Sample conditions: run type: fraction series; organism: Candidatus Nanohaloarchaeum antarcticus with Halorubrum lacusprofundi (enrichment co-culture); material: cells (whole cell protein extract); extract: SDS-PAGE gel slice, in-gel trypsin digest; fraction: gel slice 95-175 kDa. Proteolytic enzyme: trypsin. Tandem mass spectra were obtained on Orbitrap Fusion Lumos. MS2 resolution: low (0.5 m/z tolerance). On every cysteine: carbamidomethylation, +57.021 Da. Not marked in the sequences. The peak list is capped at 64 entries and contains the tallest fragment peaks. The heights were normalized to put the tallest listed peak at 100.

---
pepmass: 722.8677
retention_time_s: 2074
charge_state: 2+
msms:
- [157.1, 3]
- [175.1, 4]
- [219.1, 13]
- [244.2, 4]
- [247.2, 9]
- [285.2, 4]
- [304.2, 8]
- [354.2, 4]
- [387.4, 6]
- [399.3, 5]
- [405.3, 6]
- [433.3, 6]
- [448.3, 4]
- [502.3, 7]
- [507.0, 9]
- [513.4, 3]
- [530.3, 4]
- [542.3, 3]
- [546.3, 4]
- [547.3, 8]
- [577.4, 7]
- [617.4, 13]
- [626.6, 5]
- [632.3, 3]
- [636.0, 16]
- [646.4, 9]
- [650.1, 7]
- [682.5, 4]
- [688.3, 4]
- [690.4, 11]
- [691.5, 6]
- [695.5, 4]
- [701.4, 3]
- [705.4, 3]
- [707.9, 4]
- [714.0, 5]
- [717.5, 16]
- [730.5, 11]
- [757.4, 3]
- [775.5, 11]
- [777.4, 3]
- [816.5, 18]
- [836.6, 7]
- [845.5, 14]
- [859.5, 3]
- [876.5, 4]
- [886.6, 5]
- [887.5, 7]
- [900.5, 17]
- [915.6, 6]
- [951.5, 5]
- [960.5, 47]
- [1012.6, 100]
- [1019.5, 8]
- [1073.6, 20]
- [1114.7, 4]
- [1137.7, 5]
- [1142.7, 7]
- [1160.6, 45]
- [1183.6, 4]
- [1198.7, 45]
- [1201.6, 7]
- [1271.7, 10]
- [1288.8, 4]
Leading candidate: GVQSLDDIDDLVR [50%] or GVQSLDDIDDIVR [50%]
Leucine and isoleucine cannot be told apart here.
Neutral mass: 1443.721 Da
Explained peaks, assuming the first: y_1 175.1, b_3 285.2, b_4-H2O 354.2, y_3 387.4, y_4 502.3, y_5 617.4, y_11-H2O++ 636.0, precursor-H2O++ 714.0, y_6 730.5, y_7 845.5, y_8 960.5, y_9 1073.6, y_10-H2O 1142.7, y_10 1160.6, y_11-NH3 1271.7, y_11 1288.8